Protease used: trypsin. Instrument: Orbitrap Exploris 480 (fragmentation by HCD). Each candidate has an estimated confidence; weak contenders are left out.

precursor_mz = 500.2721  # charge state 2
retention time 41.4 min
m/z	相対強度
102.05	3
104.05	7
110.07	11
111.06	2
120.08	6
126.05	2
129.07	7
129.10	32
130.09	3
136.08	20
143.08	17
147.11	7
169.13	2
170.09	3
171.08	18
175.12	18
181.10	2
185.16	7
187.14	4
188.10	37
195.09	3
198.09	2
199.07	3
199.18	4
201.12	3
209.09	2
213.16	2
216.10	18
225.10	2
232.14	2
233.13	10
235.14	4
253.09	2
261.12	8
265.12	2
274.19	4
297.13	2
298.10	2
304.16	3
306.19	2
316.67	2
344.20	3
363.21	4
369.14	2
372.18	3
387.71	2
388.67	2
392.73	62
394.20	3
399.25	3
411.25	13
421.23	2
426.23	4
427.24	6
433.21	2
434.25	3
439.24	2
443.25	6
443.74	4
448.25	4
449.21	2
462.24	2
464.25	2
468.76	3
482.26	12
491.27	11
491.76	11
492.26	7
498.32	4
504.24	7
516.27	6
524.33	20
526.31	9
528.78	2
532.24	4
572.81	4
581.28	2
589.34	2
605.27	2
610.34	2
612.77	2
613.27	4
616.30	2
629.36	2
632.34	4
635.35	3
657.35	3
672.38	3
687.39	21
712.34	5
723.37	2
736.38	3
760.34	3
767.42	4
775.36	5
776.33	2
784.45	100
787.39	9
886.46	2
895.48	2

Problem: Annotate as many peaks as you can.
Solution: 110.07 is imm H | 136.08 is imm Y | 175.12 is y1 | 188.10 is a2 | 198.09 is b2-H2O | 199.07 is b2-NH3 | 216.10 is b2 | 233.13 is internal PY-CO | 261.12 is internal PY | 274.19 is y2 | 344.20 is y5^2 | 392.73 is y6^2 | 411.25 is y3 | 434.25 is y7-H2O^2 | 443.25 is y7^2 | 491.27 is prec-H2O^2 | 491.76 is prec-NH3^2 | 524.33 is y4 | 687.39 is y5 | 767.42 is y6-NH3 | 784.45 is y6

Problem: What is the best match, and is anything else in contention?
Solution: NTPYLHVR
Match confidence: confident, 99%
Likely co-fragmented peptide: NRGVVMNPVDHPM(ox)GGGEGR (4+), giving 232.14 is y2 | 427.24 is b4 | 526.31 is b5 | 532.24 is y6 | 657.35 is b6 | 776.33 is y8